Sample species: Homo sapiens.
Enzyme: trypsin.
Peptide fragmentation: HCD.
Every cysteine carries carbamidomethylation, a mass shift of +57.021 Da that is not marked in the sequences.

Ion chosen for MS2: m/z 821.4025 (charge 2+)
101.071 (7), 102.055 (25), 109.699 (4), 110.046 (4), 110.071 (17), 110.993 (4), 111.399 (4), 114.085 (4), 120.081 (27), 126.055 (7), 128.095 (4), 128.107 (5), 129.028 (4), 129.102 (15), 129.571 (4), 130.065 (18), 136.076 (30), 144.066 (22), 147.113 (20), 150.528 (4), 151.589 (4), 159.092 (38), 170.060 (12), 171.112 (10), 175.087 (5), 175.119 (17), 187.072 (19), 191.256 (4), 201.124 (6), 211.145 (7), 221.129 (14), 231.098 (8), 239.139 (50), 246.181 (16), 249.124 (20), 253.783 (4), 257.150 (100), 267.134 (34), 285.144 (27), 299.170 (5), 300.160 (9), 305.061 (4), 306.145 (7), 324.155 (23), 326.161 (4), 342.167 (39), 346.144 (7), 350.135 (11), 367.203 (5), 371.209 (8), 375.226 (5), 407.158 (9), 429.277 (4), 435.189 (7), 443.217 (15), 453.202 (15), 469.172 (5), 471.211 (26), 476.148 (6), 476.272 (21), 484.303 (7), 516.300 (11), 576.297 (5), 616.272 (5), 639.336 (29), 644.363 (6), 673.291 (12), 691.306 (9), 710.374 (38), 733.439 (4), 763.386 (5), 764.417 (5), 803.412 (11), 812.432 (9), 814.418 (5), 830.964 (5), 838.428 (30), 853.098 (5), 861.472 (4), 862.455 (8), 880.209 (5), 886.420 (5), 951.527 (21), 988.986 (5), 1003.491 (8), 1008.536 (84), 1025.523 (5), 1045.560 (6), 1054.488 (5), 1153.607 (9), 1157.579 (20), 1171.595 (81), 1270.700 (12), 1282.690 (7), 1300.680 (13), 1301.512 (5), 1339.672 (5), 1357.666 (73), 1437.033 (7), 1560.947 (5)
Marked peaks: y1 +K (147.11); y2 +V (246.18); y3 +E (375.23); y4 +T (476.27); y5 +Y (639.34); y6 +A (710.37); y7 +Q (838.43); y8 +L (951.53); y9 +G (1008.54); y10 +Y (1171.60); y12 +GE (1357.67); b2 +[+42.0106]-EL (285.14); b3 +G (342.17); b4 +E (471.21); y1-H2O (129.10); y10-H2O (1153.61); y12-H2O (1339.67); b2-H2O (267.13); b3-H2O (324.16); b4-H2O (453.20); b5-H2O (616.27); b6-H2O (673.29); a1 (144.07); a2 (257.15); a4 (443.22); internal LG (171.11); internal GE (187.07); internal TE (231.10); internal GLQ (299.17); internal GEY (350.14); internal GEYG (407.16); immonium Q (101.07); immonium E (102.06); immonium Y (136.08)
Ranked matches:
* [+42.0106]-ELGEYGLQAYTEVK (0.99)
Mods: acetylation on the N-terminus
Theoretical neutral mass: 1640.7934 Da
Matched intensity: 61%
Bond coverage: 12 of 13
Species: Homo sapiens
Order taken from the database: E1-L2